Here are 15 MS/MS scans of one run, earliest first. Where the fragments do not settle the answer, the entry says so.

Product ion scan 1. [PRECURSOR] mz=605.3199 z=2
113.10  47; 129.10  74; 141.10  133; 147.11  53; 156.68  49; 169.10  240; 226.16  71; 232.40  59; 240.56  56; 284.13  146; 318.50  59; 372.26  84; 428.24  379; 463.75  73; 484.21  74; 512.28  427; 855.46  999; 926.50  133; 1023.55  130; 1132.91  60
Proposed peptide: ADPAPEEQPKK [80%]
Identified fragments:
- 129.10: y1-H2O
- 141.10: int(PA-CO)
- 147.11: y1
- 169.10: int(PA)
- 226.16: int(PK)
- 284.13: b3
- 372.26: y3
- 428.24: y7(2+)
- 463.75: y8(2+)
- 484.21: int(PEEQ)
- 512.28: y9(2+)
- 855.46: y7
- 926.50: y8
- 1023.55: y9

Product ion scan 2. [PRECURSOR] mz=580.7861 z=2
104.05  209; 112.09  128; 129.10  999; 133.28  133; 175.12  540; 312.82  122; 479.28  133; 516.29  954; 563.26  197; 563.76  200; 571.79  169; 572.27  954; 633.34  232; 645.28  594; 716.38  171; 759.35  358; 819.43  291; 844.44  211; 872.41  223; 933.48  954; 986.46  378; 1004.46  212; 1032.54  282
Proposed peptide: MNRQDNINR [60%]
Identified fragments:
- 104.05: imm. M
- 112.09: imm. R-NH3
- 175.12: y1
- 516.29: y4
- 571.79: parent-H2O(2+)
- 572.27: parent-NH3(2+)
- 645.28: b5
- 872.41: b7
- 986.46: b8

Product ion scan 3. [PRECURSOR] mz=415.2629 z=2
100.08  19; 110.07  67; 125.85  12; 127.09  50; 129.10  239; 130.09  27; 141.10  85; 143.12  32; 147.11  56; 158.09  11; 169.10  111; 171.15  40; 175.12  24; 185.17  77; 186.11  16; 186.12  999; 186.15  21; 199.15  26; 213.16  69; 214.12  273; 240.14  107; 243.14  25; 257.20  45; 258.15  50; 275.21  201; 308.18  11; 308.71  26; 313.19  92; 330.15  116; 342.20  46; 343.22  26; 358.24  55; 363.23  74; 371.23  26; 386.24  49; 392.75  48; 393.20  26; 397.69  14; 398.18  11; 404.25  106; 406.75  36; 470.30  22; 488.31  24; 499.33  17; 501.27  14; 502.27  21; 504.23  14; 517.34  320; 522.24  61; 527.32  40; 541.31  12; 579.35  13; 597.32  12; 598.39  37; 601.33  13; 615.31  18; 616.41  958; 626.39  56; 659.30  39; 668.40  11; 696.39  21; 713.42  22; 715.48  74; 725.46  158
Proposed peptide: NVVLEKK [90%]
Identified fragments:
- 129.10: y1-H2O
- 130.09: y1-NH3
- 147.11: y1
- 171.15: int(VV-CO)
- 185.17: int(VL-CO)
- 186.12: a2
- 199.15: int(VV)
- 213.16: int(VL)
- 214.12: b2
- 240.14: int(EK-H2O)
- 243.14: int(LE)
- 257.20: y2-H2O
- 258.15: int(EK)
- 275.21: y2
- 308.71: y5(2+)
- 313.19: b3
- 342.20: int(VLE)
- 358.24: y6(2+)
- 371.23: int(LEK)
- 386.24: y3-H2O
- 404.25: y3
- 406.75: parent-NH3(2+)
- 470.30: int(VLEK)
- 499.33: y4-H2O
- 517.34: y4
- 598.39: y5-H2O
- 616.41: y5
- 715.48: y6

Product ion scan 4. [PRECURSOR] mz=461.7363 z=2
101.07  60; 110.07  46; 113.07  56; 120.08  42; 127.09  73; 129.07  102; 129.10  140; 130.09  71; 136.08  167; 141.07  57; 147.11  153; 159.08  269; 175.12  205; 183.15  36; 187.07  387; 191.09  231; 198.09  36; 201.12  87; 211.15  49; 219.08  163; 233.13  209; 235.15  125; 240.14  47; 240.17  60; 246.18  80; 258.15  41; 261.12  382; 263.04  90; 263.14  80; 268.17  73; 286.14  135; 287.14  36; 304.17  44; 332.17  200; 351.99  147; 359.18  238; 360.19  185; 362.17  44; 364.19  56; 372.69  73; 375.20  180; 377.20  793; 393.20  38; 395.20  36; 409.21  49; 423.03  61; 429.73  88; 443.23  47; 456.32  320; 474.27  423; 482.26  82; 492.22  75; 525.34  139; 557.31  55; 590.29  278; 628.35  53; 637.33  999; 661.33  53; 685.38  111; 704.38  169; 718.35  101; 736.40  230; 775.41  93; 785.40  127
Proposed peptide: DAVYVAER [85%]
Identified fragments:
- 136.08: imm. Y
- 159.08: a2
- 175.12: y1
- 187.07: b2
- 258.15: a3
- 286.14: b3
- 287.14: y2-NH3
- 360.19: y6-NH3(2+)
- 375.20: y3
- 474.27: y4
- 637.33: y5
- 736.40: y6

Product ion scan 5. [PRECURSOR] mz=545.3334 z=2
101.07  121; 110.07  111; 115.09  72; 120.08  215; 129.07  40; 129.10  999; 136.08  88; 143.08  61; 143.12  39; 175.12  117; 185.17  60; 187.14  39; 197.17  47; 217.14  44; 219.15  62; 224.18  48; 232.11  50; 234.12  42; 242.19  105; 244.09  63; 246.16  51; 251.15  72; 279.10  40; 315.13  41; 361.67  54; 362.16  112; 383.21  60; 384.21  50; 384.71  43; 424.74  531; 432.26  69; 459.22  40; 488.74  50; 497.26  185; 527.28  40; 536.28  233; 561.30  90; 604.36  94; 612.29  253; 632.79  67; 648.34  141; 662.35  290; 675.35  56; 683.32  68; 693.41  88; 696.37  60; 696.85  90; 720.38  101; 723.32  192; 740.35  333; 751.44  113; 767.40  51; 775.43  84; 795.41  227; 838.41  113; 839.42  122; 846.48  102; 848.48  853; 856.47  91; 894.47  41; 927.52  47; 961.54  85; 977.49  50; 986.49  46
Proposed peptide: KLPFFRPGK [60%]
Identified fragments:
- 120.08: imm. F
- 129.10: y1-H2O
- 224.18: b2-H2O
- 242.19: b2
- 424.74: y7(2+)
- 604.36: y5
- 751.44: y6
- 848.48: y7
- 961.54: y8
Probably mixed in: AGLKYDFVQDNHAR/3 at m/z 545.28, with b2 129.07, y1 175.12, y2 246.16, y3 383.21, y4 497.26, y5 612.29, b6 648.34, y6 740.35, b7 795.41, y7 839.42, y8 986.49

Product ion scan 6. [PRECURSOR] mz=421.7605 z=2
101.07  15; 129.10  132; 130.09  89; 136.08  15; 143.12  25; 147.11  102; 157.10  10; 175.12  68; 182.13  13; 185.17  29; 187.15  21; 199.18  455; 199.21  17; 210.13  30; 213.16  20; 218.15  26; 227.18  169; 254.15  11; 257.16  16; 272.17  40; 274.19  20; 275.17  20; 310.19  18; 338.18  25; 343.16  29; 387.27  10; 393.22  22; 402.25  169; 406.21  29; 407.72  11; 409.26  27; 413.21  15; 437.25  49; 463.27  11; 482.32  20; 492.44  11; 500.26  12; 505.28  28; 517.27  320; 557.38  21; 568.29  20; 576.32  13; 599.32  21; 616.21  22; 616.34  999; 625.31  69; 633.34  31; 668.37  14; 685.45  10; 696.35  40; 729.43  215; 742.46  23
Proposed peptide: LLVDQVR [95%]
Identified fragments:
- 101.07: imm. Q
- 175.12: y1
- 185.17: int(LV-CO)
- 199.18: a2
- 213.16: int(LV)
- 227.18: b2
- 257.16: y2-NH3
- 274.19: y2
- 343.16: int(VDQ)
- 402.25: y3
- 517.27: y4
- 599.32: y5-NH3
- 616.34: y5
- 729.43: y6

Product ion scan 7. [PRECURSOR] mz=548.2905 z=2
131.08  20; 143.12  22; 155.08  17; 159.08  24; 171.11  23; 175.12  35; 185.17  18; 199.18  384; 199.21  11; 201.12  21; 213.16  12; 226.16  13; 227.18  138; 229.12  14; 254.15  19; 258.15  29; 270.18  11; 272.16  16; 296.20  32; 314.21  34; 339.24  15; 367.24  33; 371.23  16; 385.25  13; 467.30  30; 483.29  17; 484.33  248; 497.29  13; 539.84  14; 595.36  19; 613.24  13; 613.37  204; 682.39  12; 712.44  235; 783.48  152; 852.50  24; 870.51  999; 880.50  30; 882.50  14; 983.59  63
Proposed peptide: unknown
Seems to contain ions of: LLSAVEPVIR/2 at m/z 548.84, with y1 175.12, b2 227.18, b3 314.21, b4 385.25, y4 484.33, y5 613.37, y6 712.44, y7 783.48, y8 870.51, y9 983.59

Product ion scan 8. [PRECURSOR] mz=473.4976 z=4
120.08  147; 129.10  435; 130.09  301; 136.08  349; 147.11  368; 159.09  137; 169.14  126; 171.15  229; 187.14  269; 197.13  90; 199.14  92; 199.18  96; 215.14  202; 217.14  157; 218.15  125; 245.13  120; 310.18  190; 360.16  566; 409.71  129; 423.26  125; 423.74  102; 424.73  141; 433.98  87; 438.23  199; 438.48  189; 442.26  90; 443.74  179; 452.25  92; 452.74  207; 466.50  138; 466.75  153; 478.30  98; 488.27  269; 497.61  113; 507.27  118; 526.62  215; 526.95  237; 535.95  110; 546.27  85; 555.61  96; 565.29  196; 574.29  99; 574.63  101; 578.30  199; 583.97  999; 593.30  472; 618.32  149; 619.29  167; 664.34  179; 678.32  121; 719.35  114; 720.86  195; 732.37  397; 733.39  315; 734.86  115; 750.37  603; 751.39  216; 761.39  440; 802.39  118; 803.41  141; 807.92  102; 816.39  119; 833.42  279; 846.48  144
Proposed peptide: unidentified

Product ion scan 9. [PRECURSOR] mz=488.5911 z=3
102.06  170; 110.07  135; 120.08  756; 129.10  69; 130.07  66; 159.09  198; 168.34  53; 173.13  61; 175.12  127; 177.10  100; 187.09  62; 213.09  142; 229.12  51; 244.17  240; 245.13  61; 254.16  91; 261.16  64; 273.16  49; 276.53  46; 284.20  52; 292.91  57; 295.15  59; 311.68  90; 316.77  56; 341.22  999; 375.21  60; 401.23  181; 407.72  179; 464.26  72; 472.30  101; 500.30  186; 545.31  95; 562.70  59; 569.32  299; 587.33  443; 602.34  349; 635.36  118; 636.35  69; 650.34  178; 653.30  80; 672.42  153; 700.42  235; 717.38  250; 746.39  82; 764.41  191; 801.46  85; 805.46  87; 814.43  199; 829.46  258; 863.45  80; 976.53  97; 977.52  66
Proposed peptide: VGHGLWPDWQLR [85%]
Identified fragments:
- 110.07: imm. H
- 129.10: a2
- 159.09: imm. W
- 175.12: y1
- 407.72: y6(2+)
- 464.26: b5
- 602.34: y4
- 650.34: b6
- 717.38: y5
- 814.43: y6

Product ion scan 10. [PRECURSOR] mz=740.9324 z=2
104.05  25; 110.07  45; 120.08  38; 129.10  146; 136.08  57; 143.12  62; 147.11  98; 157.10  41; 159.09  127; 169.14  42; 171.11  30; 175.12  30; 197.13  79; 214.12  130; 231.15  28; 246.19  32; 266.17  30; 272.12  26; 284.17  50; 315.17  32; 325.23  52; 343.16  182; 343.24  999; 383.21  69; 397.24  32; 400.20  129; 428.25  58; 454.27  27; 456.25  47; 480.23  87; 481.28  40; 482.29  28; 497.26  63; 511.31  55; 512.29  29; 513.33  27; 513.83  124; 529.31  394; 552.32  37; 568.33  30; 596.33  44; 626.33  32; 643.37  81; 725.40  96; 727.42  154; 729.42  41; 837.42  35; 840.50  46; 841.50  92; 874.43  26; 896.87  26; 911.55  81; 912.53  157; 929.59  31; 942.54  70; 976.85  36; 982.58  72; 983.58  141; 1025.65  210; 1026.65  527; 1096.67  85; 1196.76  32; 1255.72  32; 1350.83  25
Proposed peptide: GVAGTLAALPLAEAAR [70%]
Identified fragments:
- 129.10: a2
- 157.10: b2
- 175.12: y1
- 481.28: b6-H2O
- 552.32: b7-H2O
- 727.42: y7
- 840.50: y8
- 911.55: y9
- 982.58: y10

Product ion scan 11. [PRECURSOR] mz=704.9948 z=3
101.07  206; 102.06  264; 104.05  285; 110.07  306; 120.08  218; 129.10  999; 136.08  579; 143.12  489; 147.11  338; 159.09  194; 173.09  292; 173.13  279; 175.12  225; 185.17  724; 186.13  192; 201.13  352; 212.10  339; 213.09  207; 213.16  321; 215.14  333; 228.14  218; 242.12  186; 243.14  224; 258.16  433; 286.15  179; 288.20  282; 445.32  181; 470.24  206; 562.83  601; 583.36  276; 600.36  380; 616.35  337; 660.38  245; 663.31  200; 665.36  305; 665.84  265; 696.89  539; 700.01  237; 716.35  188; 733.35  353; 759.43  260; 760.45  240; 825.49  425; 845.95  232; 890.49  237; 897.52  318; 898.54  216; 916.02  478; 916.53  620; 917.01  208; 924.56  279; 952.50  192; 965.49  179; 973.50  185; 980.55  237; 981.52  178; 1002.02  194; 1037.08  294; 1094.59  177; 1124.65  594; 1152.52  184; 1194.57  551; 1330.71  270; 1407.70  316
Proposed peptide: unassigned

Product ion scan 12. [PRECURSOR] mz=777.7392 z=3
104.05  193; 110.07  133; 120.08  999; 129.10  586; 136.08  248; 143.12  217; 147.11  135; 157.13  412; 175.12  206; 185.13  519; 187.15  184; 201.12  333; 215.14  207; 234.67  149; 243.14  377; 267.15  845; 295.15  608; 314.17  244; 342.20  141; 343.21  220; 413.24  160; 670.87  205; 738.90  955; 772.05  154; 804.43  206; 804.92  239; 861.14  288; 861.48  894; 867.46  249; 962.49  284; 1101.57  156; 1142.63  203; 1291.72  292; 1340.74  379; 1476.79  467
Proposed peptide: FFLSAGTMPEGFESFVKLPAR [90%]
Identified fragments:
- 104.05: imm. M
- 120.08: imm. F
- 175.12: y1
- 201.12: int(LS)
- 267.15: a2
- 295.15: b2
- 343.21: y3
- 738.90: y13(2+)
- 772.05: parent-NH3(3+)
- 804.43: y14(2+)
- 804.92: y14(2+) isotope
- 962.49: y18(2+)
- 1476.79: y13

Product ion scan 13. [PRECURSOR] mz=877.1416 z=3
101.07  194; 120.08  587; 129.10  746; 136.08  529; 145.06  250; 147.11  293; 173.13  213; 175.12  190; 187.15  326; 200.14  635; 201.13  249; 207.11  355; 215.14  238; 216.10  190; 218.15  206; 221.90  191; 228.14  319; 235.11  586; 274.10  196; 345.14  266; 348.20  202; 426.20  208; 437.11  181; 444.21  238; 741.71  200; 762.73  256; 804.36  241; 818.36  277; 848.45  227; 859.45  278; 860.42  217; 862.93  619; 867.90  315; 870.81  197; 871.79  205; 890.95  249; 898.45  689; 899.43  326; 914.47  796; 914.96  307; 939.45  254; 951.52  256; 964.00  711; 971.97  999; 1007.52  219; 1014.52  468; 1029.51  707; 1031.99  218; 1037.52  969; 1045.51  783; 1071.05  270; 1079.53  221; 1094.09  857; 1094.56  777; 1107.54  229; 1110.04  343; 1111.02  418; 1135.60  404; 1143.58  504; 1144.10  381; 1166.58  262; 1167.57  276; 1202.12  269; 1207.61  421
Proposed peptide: unknown

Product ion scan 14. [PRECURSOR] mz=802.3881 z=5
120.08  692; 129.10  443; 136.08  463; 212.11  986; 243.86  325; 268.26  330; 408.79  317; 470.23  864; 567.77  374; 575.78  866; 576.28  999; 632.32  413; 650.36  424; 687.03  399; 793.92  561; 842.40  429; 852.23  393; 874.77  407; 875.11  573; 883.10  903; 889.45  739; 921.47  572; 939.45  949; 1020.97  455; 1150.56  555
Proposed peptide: unidentified

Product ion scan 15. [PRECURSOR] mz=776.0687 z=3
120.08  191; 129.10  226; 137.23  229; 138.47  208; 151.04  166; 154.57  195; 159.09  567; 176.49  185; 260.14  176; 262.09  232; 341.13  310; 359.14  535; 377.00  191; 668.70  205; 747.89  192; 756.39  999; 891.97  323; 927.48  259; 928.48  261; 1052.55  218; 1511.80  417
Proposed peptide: not identified

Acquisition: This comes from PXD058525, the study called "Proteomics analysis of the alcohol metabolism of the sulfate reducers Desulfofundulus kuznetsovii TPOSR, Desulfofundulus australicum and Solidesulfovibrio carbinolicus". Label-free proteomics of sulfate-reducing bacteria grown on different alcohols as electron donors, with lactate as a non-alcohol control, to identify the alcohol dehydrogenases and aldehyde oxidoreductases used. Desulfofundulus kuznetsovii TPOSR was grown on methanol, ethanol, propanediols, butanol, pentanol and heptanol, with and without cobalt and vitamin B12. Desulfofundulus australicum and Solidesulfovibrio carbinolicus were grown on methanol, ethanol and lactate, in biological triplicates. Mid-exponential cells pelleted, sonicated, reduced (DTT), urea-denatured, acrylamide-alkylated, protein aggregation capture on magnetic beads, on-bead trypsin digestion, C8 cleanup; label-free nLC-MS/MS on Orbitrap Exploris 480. Cleavage enzyme: trypsin. For these measurements the instrument was Orbitrap Exploris 480 and fragmentation was done by HCD.